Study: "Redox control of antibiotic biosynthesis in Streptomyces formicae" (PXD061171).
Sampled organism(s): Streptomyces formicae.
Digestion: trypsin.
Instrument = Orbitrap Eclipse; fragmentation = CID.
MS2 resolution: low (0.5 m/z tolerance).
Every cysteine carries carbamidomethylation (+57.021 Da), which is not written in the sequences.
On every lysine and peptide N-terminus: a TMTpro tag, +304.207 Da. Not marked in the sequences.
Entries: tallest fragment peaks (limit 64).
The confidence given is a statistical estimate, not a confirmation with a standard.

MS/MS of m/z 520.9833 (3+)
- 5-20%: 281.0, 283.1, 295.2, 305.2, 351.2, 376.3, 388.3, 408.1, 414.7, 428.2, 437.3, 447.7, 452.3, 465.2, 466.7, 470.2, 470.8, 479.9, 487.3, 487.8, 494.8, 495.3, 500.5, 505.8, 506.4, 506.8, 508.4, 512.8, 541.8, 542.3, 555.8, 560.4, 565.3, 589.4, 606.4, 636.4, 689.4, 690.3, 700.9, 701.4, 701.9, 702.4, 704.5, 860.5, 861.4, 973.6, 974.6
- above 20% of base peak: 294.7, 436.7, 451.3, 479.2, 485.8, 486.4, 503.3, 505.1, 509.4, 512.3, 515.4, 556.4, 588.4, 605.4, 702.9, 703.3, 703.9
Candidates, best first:
- AALEGNLHK, 99%
Elemental formula: C57[13C]14H119N15[15N]4O19
Monoisotopic mass: 1559.9281 Da
Error: -0.0 ppm
Matched intensity: 27%
Cleavages seen: 6 of 8
From protein: Histidine--tRNA ligase (hisS, A0A291Q3K6)
Order not shown by the fragments: A2-L3, G5-N6
Annotated peaks: 294.7 = y2^2, 351.2 = y3^2, 376.3 = b1, 436.7 = y5^2, 451.3 = y1, 452.3 = y1 13C, 487.8 = b7^2, 542.3 = b3-H2O, 555.8 = b8^2, 560.4 = b3, 588.4 = y2, 589.4 = y2 13C, 689.4 = b4, 701.4 = y3, 860.5 = b6, 973.6 = b7